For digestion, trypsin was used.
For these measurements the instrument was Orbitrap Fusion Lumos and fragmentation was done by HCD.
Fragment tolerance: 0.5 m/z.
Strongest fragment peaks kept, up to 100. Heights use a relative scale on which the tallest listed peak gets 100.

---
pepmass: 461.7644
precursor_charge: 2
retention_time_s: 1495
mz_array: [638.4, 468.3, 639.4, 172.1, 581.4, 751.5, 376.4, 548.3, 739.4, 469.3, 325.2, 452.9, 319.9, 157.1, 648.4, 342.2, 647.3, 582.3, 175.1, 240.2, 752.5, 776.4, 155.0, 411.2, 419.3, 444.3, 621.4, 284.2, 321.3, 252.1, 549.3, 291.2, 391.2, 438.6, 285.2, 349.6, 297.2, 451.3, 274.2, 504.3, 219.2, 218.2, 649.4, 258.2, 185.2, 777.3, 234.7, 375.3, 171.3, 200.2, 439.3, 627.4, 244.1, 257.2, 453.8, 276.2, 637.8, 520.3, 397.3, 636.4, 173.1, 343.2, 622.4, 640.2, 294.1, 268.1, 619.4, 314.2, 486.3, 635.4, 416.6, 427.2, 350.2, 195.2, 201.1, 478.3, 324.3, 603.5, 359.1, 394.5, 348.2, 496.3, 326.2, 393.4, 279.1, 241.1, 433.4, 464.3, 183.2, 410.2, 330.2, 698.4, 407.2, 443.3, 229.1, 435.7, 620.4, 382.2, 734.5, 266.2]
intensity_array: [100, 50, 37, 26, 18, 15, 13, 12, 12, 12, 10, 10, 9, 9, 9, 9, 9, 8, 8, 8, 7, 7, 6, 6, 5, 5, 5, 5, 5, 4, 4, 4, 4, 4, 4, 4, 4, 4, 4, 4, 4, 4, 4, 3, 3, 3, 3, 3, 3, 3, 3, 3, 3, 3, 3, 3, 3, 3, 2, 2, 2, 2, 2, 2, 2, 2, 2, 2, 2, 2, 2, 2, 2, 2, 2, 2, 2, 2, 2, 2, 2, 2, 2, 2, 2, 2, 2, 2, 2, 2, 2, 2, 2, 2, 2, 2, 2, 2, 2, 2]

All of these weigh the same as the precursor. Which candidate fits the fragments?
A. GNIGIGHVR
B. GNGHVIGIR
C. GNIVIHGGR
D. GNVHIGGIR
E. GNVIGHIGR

A, which is GNIGIGHVR. Matched b and y ions by option: 17 for A, 9 for B, 8 for C, 8 for D and 6 for E.

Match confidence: very high
Fragment assignments:
ion	m/z
y1	175.1
y2	274.2
y3	411.2
y4	468.3
y5	581.4
y6	638.4
y6^2	319.9
y7	751.5
y7^2	376.4
b2	172.1
b3	285.2
b4	342.2
y1-H2O	157.1
b2-NH3	155.0
b3-NH3	268.1
b4-NH3 or b7^2	325.2
prec-H2O^2	452.9
y4 isotope	469.3
y5 isotope	582.3
y6 isotope	639.4
y7 isotope	752.5